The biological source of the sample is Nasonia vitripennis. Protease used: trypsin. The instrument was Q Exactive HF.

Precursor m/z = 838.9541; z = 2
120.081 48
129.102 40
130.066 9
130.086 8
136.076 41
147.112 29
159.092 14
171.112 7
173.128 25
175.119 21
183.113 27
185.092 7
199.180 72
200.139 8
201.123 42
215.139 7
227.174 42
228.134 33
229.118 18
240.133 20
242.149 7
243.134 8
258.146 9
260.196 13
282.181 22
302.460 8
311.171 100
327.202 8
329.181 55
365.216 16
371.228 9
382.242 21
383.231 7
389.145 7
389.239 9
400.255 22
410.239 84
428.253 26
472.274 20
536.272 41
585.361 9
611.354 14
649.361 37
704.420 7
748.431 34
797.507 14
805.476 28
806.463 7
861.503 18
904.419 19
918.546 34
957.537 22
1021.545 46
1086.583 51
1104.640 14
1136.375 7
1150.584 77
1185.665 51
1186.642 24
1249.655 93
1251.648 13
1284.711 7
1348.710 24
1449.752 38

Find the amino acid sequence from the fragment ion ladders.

The precursor has m/z 838.9541 and charge 2+, which gives a neutral mass of 1675.894 Da.

With water plus a proton (19.018) as the starting point, the y ladder from the C-terminus reads:
y1 147.112: +128.094 = K
y2 260.196: +113.084 = L/I
y3 389.239: +129.043 = E
y4 536.272: +147.033 = M(+15.99)
y5 649.361: +113.089 = L/I
y6 748.431: +99.070 = V
y7 861.503: +113.072 = L/I
y8 1021.545: +160.042 = C(+57.02)
y9 1150.584: +129.039 = E
y10 1249.655: +99.071 = V
y11 1348.710: +99.055 = V
y12 1449.752: +101.042 = T
The last y ion falls 227.15 short of MH+, which corresponds to maybe A + R, or K + V; order not shown

b ions read from the N-terminal end; the starting point is a proton (1.007):
b? 228.134: +227.127 = maybe A + R, or L/I + N, or Q + V; order not shown
b? 329.181: +101.047 = T
b? 428.253: +99.072 = V

Together the steps give {227.127}TVVEC[Carbamidomethyl]LVLM[Oxidation]ELK, with each open stretch written as its mass. L = Leu or Ile.

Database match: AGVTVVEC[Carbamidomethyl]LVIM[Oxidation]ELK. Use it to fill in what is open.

- AGV: calculated 227.127, observed 227.127
Calculated mass 1675.889 Da; observed 1675.894 Da.

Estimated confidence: 0.99
What each peak is:
129.102,y1-H2O
130.086,y1-NH3
147.112,y1
173.128,int. VT-CO
183.113,int. VT-H2O
200.139,a3
201.123,int. VT
215.139,int. EL-CO
228.134,b3
229.118,int. VE
240.133,int. GVT-H2O
243.134,int. EL
258.146,int. GVT
260.196,y2
311.171,b4-H2O
329.181,b4
371.228,y3-H2O
389.145,int. VEC[Carbamidomethyl]
389.239,y3
400.255,a5
410.239,b5-H2O
428.253,b5
472.274,y4-CH4SO
536.272,y4
585.361,y5-CH4SO
649.361,y5
748.431,y6
797.507,y7-CH4SO
861.503,y7
957.537,y8-CH4SO
1021.545,y8
1086.583,y9-CH4SO
1150.584,y9
1249.655,y10
1348.710,y11
1449.752,y12